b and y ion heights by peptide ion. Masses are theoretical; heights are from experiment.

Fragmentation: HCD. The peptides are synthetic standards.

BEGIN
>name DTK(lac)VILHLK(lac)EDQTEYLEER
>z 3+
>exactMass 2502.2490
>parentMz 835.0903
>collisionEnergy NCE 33
mz & Height & Annotation \\
709.352 & 100 & y5 \\
939.442 & 100 & y7 \\
1311.570 & 87 & y10 \\
838.394 & 82 & y6 \\
1182.527 & 52 & y9 \\
304.162 & 50 & y2 \\
546.288 & 46 & y4 \\
433.204 & 44 & y3 \\
881.418 & 41 & y13 2+ \\
175.119 & 41 & y1 \\
1067.500 & 37 & y8 \\
1044.036 & 35 & y16 2+ \\
1511.686 & 33 & y11 \\
994.502 & 23 & y15 2+ \\
1624.770 & 23 & y12 \\
937.960 & 18 & y14 2+ \\
1036.033 & 16 & b16 2+ \\
1144.094 & 15 & y17 2+ \\
440.250 & 6 & b7 2+ \\
1761.829 & 5 & y13 \\
END

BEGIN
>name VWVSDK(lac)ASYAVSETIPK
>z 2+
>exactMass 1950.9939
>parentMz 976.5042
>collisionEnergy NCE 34
mz & Height & Annotation \\
286.155 & 100 & b2 \\
244.166 & 60 & y2 \\
1165.610 & 24 & y11 \\
1567.785 & 22 & y14 \\
1094.573 & 21 & y10 \\
674.372 & 15 & y6 \\
147.113 & 13 & y1 \\
844.477 & 12 & y8 \\
1666.853 & 10 & y15 \\
1007.541 & 10 & y9 \\
385.223 & 8 & b3 \\
1365.726 & 8 & y12 \\
773.440 & 7 & y7 \\
1480.753 & 7 & y13 \\
458.297 & 6 & y4 \\
357.250 & 5 & y3 \\
858.436 & 3 & b7 \\
583.309 & 3 & y11 2+ \\
END

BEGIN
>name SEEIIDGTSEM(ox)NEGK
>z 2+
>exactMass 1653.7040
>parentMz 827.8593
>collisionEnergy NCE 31
mz & Height & Annotation \\
346.124 & 100 & b3 \\
217.082 & 68 & b2 \\
1083.426 & 38 & y10 \\
459.209 & 33 & b4 \\
1196.510 & 26 & y11 \\
968.399 & 23 & y9 \\
204.134 & 13 & y2 \\
911.378 & 9 & y8 \\
594.255 & 6 & y5 \\
447.220 & 5 & y4 \\
147.113 & 5 & y1 \\
572.293 & 4 & b5 \\
723.298 & 3 & y6 \\
333.177 & 3 & y3 \\
1309.594 & 3 & y12 \\
744.341 & 2 & b7 \\
784.343 & 1 & y14 2+ \\
932.421 & 1 & b9 \\
405.669 & 1 & y7 2+ \\
598.759 & 1 & y11 2+ \\
END

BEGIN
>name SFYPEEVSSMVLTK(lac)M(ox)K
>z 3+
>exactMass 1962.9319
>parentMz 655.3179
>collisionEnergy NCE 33
mz & Height & Annotation \\
708.396 & 100 & y5 \\
595.312 & 92 & y4 \\
235.108 & 68 & b2 \\
807.464 & 54 & y6 \\
494.264 & 39 & y3 \\
294.148 & 37 & y2 \\
1112.569 & 30 & y9 \\
753.309 & 19 & b6 \\
1025.537 & 16 & y8 \\
938.505 & 14 & y7 \\
852.377 & 12 & b7 \\
398.171 & 11 & b3 \\
354.702 & 11 & y5 2+ \\
1340.680 & 9 & y11 \\
1211.637 & 7 & y10 \\
783.891 & 6 & y13 2+ \\
147.113 & 6 & y1 \\
1026.442 & 5 & b9 \\
1469.723 & 3 & y12 \\
865.423 & 3 & y14 2+ \\
1157.482 & 3 & b10 \\
298.160 & 3 & y4 2+ \\
624.266 & 3 & b5 \\
939.409 & 2 & b8 \\
404.236 & 2 & y6 2+ \\
1256.550 & 1 & b11 \\
495.224 & 1 & b4 \\
END

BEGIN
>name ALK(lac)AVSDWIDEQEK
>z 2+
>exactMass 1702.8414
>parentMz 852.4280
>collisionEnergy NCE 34
mz & Height & Annotation \\
385.245 & 100 & b3 \\
1149.506 & 40 & y9 \\
648.284 & 39 & y5 \\
533.257 & 26 & y4 \\
147.113 & 25 & y1 \\
456.282 & 24 & b4 \\
1319.611 & 21 & y11 \\
947.447 & 20 & y7 \\
185.128 & 18 & b2 \\
1248.574 & 18 & y10 \\
761.368 & 16 & y6 \\
404.214 & 13 & y3 \\
276.155 & 9 & y2 \\
1062.474 & 8 & y8 \\
555.350 & 4 & b5 \\
END

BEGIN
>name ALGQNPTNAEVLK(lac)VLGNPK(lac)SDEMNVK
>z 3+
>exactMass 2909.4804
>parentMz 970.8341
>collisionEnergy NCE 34
mz & Height & Annotation \\
1119.535 & 100 & y9 \\
1290.599 & 70 & y11 \\
822.366 & 51 & y7 \\
560.271 & 48 & y9 2+ \\
1208.627 & 46 & b12 \\
1095.543 & 39 & b11 \\
1403.683 & 31 & y12 \\
996.474 & 28 & b10 \\
620.307 & 26 & y5 \\
1233.578 & 24 & y10 \\
491.265 & 24 & y4 \\
147.113 & 19 & y1 \\
360.224 & 18 & y3 \\
484.251 & 16 & b5 \\
867.432 & 15 & b9 \\
1210.619 & 15 & b22 2+ \\
735.334 & 14 & y6 \\
185.128 & 14 & b2 \\
1022.482 & 14 & y8 \\
246.181 & 10 & y2 \\
1502.752 & 10 & y13 \\
1408.743 & 9 & b13 \\
796.395 & 8 & b8 \\
704.875 & 6 & b13 2+ \\
370.208 & 6 & b4 \\
242.150 & 5 & b3 \\
682.352 & 4 & b7 \\
581.304 & 3 & b6 \\
END

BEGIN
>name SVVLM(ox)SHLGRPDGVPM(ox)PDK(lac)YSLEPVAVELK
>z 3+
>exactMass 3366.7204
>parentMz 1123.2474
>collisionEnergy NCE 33
mz & Height & Annotation \\
755.466 & 100 & y7 \\
286.176 & 70 & b3 \\
260.197 & 62 & y2 \\
187.108 & 56 & b2 \\
1084.625 & 49 & y10 \\
1464.763 & 49 & b14 \\
732.885 & 39 & b14 2+ \\
1247.688 & 39 & y11 \\
559.345 & 36 & y5 \\
147.113 & 36 & y1 \\
1659.884 & 35 & y14 \\
1243.136 & 34 & y22 2+ \\
488.308 & 32 & y4 \\
389.239 & 32 & y3 \\
952.490 & 29 & y16 2+ \\
884.509 & 27 & y8 \\
1096.593 & 27 & b10 \\
1308.673 & 24 & b12 \\
854.929 & 24 & b16 2+ \\
1307.138 & 23 & b23 2+ \\
883.471 & 21 & b8 \\
1447.804 & 17 & y12 \\
399.260 & 16 & b4 \\
830.446 & 14 & y14 2+ \\
1061.027 & 13 & b19 2+ \\
1541.783 & 12 & y27 2+ \\
960.969 & 11 & b18 2+ \\
1365.694 & 11 & b13 \\
683.351 & 11 & b13 2+ \\
1242.617 & 10 & b22 2+ \\
1299.678 & 10 & y23 2+ \\
770.387 & 9 & b7 \\
1186.075 & 9 & b21 2+ \\
1411.723 & 9 & y25 2+ \\
997.593 & 9 & y9 \\
654.840 & 8 & b12 2+ \\
1142.559 & 8 & b20 2+ \\
781.919 & 6 & y13 2+ \\
1136.574 & 6 & y20 2+ \\
1708.851 & 6 & b16 \\
724.406 & 4 & y12 2+ \\
END

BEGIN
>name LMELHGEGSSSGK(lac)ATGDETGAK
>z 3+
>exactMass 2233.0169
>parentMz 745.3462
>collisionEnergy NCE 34
mz & Height & Annotation \\
849.395 & 100 & y9 \\
778.358 & 97 & y8 \\
677.310 & 63 & y7 \\
779.364 & 36 & b15 2+ \\
376.219 & 31 & y4 \\
505.262 & 21 & y5 \\
275.171 & 21 & y3 \\
810.381 & 17 & b7 \\
1185.521 & 15 & b12 \\
624.317 & 15 & b5 \\
954.435 & 12 & b9 \\
620.289 & 11 & y6 \\
1049.511 & 11 & y10 \\
245.132 & 10 & b2 \\
1041.467 & 9 & b10 \\
374.174 & 8 & b3 \\
681.339 & 8 & b6 \\
1106.532 & 8 & y11 \\
867.403 & 7 & b8 \\
487.258 & 7 & b4 \\
147.113 & 7 & y1 \\
1128.499 & 7 & b11 \\
1385.637 & 7 & b13 \\
1193.564 & 4 & y12 \\
218.150 & 4 & y2 \\
389.682 & 4 & y8 2+ \\
684.318 & 4 & y14 2+ \\
693.322 & 2 & b13 2+ \\
END

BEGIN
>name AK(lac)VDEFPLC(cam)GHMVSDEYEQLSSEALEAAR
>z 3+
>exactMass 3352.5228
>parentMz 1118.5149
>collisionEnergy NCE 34
mz & Height & Annotation \\
272.160 & 100 & b2 \\
933.464 & 61 & y9 \\
1046.548 & 33 & y10 \\
846.432 & 28 & y8 \\
317.193 & 23 & y3 \\
371.229 & 23 & b3 \\
630.357 & 21 & y6 \\
175.119 & 19 & y1 \\
1174.606 & 19 & y11 \\
1303.649 & 17 & y12 \\
1797.814 & 12 & y16 \\
446.236 & 11 & y4 \\
559.320 & 9 & y5 \\
759.400 & 9 & y7 \\
1466.712 & 9 & y13 \\
1595.755 & 7 & y14 \\
486.256 & 7 & b4 \\
1025.948 & 7 & b17 2+ \\
246.156 & 6 & y2 \\
1896.882 & 5 & y17 \\
615.298 & 5 & b5 \\
566.771 & 5 & b9 2+ \\
1710.782 & 4 & y15 \\
1082.994 & 2 & y19 2+ \\
1326.615 & 2 & b11 \\
END

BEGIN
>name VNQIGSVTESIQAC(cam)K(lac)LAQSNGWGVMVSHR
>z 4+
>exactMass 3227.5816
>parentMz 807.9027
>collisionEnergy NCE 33
mz & Height & Annotation \\
342.177 & 100 & b3 \\
175.119 & 54 & y1 \\
312.178 & 53 & y2 \\
214.119 & 33 & b2 \\
455.261 & 31 & b4 \\
698.383 & 21 & b7 \\
399.210 & 20 & y3 \\
581.298 & 20 & y15 3+ \\
658.321 & 15 & y17 3+ \\
728.387 & 13 & y6 \\
599.315 & 12 & b6 \\
1015.505 & 12 & b10 \\
1044.026 & 12 & b19 2+ \\
512.283 & 12 & b5 \\
1327.685 & 11 & b13 \\
928.473 & 11 & b9 \\
799.431 & 7 & b8 \\
393.208 & 6 & y7 2+ \\
714.844 & 5 & y13 2+ \\
498.278 & 5 & y4 \\
END

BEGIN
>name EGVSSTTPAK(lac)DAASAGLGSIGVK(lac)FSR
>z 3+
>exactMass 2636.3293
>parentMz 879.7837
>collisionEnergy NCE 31
mz & Height & Annotation \\
765.425 & 100 & y6 \\
286.140 & 68 & b3 \\
175.119 & 50 & y1 \\
1022.563 & 34 & y9 \\
187.071 & 33 & b2 \\
409.219 & 28 & y3 \\
609.336 & 25 & y4 \\
262.151 & 23 & y2 \\
383.216 & 19 & y6 2+ \\
751.852 & 17 & b16 2+ \\
878.509 & 16 & y7 \\
373.172 & 16 & b4 \\
965.541 & 15 & y8 \\
662.299 & 14 & b7 \\
708.404 & 14 & y5 \\
561.251 & 13 & b6 \\
608.788 & 9 & b12 2+ \\
439.758 & 5 & y7 2+ \\
808.394 & 5 & b17 2+ \\
1135.647 & 5 & y10 \\
687.823 & 2 & b14 2+ \\
460.204 & 1 & b5 \\
1192.668 & 1 & y11 \\
1030.505 & 1 & b10 \\
END

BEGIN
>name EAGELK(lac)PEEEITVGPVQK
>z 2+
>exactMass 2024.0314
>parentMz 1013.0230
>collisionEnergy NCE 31
mz & Height & Annotation \\
1325.695 & 100 & y12 \\
528.314 & 44 & y5 \\
700.351 & 26 & b6 \\
728.430 & 12 & y7 \\
627.382 & 10 & y6 \\
387.151 & 10 & b4 \\
1525.811 & 9 & y13 \\
471.293 & 8 & y4 \\
970.557 & 8 & y9 \\
500.235 & 8 & b5 \\
275.171 & 7 & y2 \\
763.409 & 7 & y13 2+ \\
1099.599 & 6 & y10 \\
663.351 & 6 & y12 2+ \\
258.108 & 6 & b3 \\
374.240 & 4 & y3 \\
1228.642 & 4 & y11 \\
147.113 & 3 & y1 \\
841.514 & 2 & y8 \\
201.087 & 2 & b2 \\
1638.895 & 1 & y14 \\
1554.753 & 1 & b14 \\
884.472 & 1 & y15 2+ \\
819.951 & 1 & y14 2+ \\
1497.732 & 1 & b13 \\
1184.532 & 1 & b10 \\
1297.616 & 1 & b11 \\
926.447 & 1 & b8 \\
END

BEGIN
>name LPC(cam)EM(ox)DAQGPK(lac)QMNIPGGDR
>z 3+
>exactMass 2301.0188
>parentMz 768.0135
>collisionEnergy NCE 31
mz & Height & Annotation \\
501.242 & 100 & y5 \\
175.119 & 51 & y1 \\
728.369 & 32 & y7 \\
859.409 & 21 & y8 \\
987.468 & 18 & y9 \\
614.326 & 12 & y6 \\
404.189 & 7 & y4 \\
1018.397 & 6 & b9 \\
211.144 & 6 & b2 \\
642.822 & 5 & y11 2+ \\
251.124 & 4 & y5 2+ \\
1341.658 & 4 & y12 \\
347.167 & 4 & y3 \\
500.217 & 3 & b4 \\
594.296 & 3 & y10 2+ \\
1187.584 & 2 & y10 \\
1284.636 & 1 & y11 \\
307.666 & 1 & y6 2+ \\
1094.975 & 1 & y19 2+ \\
1006.947 & 1 & b18 2+ \\
END